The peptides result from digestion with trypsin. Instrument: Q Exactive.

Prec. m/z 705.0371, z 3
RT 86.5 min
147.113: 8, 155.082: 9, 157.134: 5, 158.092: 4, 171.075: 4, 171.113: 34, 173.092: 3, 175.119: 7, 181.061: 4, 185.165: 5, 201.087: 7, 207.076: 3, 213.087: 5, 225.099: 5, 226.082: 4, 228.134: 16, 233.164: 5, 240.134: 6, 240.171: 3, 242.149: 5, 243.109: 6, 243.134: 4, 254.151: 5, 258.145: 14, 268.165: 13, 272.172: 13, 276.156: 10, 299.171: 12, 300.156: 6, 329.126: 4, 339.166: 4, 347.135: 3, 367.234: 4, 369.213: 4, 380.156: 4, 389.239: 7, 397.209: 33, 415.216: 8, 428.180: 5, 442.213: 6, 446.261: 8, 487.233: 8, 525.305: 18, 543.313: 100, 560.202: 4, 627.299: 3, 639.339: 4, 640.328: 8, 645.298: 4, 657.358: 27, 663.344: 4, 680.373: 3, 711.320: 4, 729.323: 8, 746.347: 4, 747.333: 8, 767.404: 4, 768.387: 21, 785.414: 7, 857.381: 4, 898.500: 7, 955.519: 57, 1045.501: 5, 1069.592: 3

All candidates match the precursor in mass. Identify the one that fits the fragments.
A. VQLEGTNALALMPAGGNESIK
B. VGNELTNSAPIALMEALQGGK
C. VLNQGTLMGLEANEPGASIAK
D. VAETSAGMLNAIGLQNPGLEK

D; VAETSAGMLNAIGLQNPGLEK. b and y ions matched to peaks: 2 for A, 1 for B, 1 for C and 13 for D.

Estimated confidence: 99%
Assigned peaks: y1 147.113 | internal PG 155.082 | b2 171.113 | internal AE-CO 173.092 | internal AE 201.087 | internal LN 228.134 | internal LQ 242.149 | internal QN 243.109 | internal LE 243.134 | y2-H2O 258.145 | internal PGL 268.165 | y2 276.156 | internal LNA 299.171 | b3 300.156 | y3 389.239 | internal PGLE 397.209 | y4 446.261 | y5-H2O 525.305 | y5 543.313 | y6-NH3 640.328 | y6 657.358 | b8-H2O 729.323 | b8 747.333 | y7-H2O 767.404 | y7-NH3 768.387 | y7 785.414 | y8 898.500 | y9 955.519 | b11 1045.501